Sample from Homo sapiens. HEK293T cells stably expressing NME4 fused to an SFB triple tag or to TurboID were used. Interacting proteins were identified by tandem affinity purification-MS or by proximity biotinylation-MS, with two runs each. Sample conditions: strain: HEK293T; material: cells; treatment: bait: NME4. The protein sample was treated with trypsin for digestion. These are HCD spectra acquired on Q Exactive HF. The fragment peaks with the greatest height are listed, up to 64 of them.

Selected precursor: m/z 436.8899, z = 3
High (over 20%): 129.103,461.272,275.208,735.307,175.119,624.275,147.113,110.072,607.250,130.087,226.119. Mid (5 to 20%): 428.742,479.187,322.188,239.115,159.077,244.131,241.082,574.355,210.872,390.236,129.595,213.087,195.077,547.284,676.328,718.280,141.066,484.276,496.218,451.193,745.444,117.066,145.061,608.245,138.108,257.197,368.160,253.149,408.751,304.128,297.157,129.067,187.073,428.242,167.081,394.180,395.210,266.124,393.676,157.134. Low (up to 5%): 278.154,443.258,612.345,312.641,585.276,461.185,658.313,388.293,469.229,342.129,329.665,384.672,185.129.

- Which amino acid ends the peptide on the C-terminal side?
  Lysine, written K.

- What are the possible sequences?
  [Gln->pyro-Glu]-QETHQQLADKK
P(correct): 0.99

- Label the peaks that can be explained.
  110.07 -> Imm-H, 129.10 -> y1-18, 129.60 -> y2-17(2+), 130.09 -> y1-17, 138.11 -> y2(2+), 147.11 -> y1, 157.13 -> int(LA-28), 159.08 -> int(AD-28), 185.13 -> int(LA), 187.07 -> int(AD), 213.09 -> a2, 239.12 -> int(TH), 241.08 -> b2, 244.13 -> int(DK), 257.20 -> y2-18, 266.12 -> int(HQ), 275.21 -> y2, 304.13 -> b5(2+), 342.13 -> b3, 368.16 -> b6(2+), 390.24 -> y3, 443.26 -> y4-18, 451.19 -> a4, 461.19 -> b4-18, 461.27 -> y4, 479.19 -> b4, 484.28 -> y8(2+), 496.22 -> int(ETHQ), 574.36 -> y5, 607.25 -> b5, 718.28 -> b6-17, 735.31 -> b6

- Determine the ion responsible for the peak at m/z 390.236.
  m/z 390.236 is y3: the last 3 residues (DKK), charge 1+.

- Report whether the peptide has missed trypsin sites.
  The count is 1, after K10.